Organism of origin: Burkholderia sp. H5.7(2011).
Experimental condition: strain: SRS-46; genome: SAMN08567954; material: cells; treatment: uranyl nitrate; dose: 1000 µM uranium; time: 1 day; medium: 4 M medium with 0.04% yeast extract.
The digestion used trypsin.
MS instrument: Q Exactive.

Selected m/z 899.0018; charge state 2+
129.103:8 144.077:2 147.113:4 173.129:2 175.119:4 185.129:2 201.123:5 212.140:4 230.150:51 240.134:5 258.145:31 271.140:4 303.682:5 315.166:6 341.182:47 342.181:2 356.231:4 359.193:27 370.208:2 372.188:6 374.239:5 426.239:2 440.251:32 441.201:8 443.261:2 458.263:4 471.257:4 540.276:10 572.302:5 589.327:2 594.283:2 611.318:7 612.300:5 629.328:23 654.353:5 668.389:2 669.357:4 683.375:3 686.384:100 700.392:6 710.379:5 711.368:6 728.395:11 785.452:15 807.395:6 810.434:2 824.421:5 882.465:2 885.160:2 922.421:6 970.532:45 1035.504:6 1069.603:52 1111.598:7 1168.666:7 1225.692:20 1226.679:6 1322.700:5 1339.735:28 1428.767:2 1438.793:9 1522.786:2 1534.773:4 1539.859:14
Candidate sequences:
1. [Carbamidomethyl]-SITVNGVVANVPSQQVK (50%)
Precursor neutral mass: 1795.989 Da
Identified fragments: 147.113 is y1+, 374.239 is y3+, 589.327 is y5+, 686.384 is y6+, 785.452 is y7+, 970.532 is y9+, 1069.603 is y10+, 1168.666 is y11+, 1225.692 is y12+, 1339.735 is y13+, 1438.793 is y14+, 1539.859 is y15+, 258.145 is b2+, 359.193 is b3+, 458.263 is b4+, 572.302 is b5+, 629.328 is b6+, 728.395 is b7+, 129.103 is y1-H2O+, 356.231 is y3-H2O+, 669.357 is y6-NH3+, 882.465 is y8-NH3+, 1322.700 is y13-NH3+, 240.134 is b2-H2O+, 341.182 is b3-H2O+, 440.251 is b4-H2O+, 611.318 is b6-H2O+, 612.300 is b6-NH3+, 710.379 is b7-H2O+, 711.368 is b7-NH3+, 810.434 is b8-NH3+, 230.150 is a2+, 173.129 is int. TV-CO, 201.123 is int. TV, 271.140 is int. VNG, 315.166 is int. TVN, 370.208 is int. VNGV, 372.188 is int. TVNG, 540.276 is int. PSQQV